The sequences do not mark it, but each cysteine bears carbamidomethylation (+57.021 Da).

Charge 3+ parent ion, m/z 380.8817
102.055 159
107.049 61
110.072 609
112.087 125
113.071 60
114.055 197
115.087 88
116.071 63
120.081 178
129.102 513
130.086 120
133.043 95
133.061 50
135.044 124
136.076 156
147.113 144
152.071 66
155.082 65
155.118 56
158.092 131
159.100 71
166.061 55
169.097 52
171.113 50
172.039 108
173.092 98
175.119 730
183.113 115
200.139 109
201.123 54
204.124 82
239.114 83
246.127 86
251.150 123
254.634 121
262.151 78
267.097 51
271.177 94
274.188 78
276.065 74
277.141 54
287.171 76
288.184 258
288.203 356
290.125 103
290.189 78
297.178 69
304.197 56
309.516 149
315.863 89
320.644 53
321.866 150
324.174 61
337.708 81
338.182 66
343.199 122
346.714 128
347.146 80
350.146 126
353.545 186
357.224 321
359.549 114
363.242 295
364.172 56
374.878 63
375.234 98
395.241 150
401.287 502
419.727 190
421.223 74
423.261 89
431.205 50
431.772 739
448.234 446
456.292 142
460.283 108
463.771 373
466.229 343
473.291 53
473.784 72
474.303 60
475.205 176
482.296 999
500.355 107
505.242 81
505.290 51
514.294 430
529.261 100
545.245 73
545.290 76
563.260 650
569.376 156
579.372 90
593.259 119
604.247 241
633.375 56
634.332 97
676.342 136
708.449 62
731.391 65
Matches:
  [Acetyl]-ATHRLVM[Oxidation]VR - confident, 99%
Elemental formula: C48H85N17O13S
Precursor mass error: -0.1 ppm
Intensity explained: 39%
Cleavages seen: 7 of 8
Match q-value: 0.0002
Protein match: Phosphoglycerate mutase 2 (PGAM2, P15259)
Protein positions: 2-10
Residues whose order the peaks leave open: L5-V6
Interpreted peaks:
110.072 Imm-H
112.087 Imm-R-17
114.055 b1
158.092 y1-17
175.119 y1
254.634 b4^2
274.188 y2
309.516 y7^3
343.199 y8^3
357.224 y3-64
359.549 parent-64^3
363.242 y6-64^2
374.878 parent-18^3
395.241 y6^2
421.223 y3
431.772 y7-64^2
456.292 y4-64
463.771 y7^2
482.296 y8-64^2
505.290 y8-18^2
514.294 y8^2
569.376 y5-64
633.375 y5

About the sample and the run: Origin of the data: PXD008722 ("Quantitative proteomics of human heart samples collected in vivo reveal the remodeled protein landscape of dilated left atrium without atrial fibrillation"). In terms of species, the sample is from Homo sapiens. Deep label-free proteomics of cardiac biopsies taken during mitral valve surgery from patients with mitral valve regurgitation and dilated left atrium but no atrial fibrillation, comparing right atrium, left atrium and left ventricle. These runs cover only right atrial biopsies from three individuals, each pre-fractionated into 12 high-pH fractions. Conditions of this sample: material: right atrium biopsy; clinical group: mitral valve regurgitation; fraction: 1. Protein cleavage by trypsin. Mass spectrometer Q Exactive, fragmentation HCD.